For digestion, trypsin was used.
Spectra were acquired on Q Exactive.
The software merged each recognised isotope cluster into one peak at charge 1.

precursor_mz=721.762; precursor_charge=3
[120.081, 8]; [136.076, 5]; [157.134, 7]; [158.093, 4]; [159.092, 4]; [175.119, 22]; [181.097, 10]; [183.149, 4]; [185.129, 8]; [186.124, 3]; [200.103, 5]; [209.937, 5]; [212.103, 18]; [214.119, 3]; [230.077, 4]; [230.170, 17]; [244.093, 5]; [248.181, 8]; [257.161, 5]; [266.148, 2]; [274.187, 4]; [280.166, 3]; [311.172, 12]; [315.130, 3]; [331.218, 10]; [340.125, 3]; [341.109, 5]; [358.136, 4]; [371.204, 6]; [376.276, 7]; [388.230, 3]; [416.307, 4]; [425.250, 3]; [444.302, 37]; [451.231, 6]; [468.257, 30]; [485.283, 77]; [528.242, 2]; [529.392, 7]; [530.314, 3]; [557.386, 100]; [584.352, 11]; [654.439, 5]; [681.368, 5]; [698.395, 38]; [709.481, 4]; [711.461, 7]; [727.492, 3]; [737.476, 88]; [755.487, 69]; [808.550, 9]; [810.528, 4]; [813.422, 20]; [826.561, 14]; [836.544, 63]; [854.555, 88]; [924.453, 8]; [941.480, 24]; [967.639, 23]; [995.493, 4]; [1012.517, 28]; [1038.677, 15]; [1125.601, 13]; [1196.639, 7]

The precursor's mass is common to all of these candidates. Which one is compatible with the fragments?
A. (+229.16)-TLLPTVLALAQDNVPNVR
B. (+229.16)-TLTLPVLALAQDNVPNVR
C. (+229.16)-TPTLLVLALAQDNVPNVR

Candidate A.

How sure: secure
Ion assignments: 157.134 (internal LA-CO), 158.093 (y1-NH3), 175.119 (y1), 185.129 (internal LA), 186.124 (internal NV-CO), 200.103 (internal AQ), 212.103 (internal PN), 214.119 (internal NV), 230.077 (internal DN), 230.170 (tag ion), 244.093 (internal QD), 257.161 (y2-NH3), 274.187 (y2), 311.172 (internal NVP), 315.130 (internal AQD), 331.218 (b1), 358.136 (internal QDN), 371.204 (y3-NH3), 388.230 (y3), 416.307 (a2), 444.302 (b2), 468.257 (y4-NH3), 485.283 (y4), 529.392 (a3), 557.386 (b3), 584.352 (y5), 654.439 (b4), 681.368 (y6-NH3), 698.395 (y6), 727.492 (a5), 737.476 (b5-H2O), 755.487 (b5), 813.422 (y7), 826.561 (a6), 836.544 (b6-H2O), 854.555 (b6), 924.453 (y8-NH3), 941.480 (y8), 967.639 (b7), 995.493 (y9-NH3), 1012.517 (y9), 1038.677 (b8), 1125.601 (y10), 1196.639 (y11)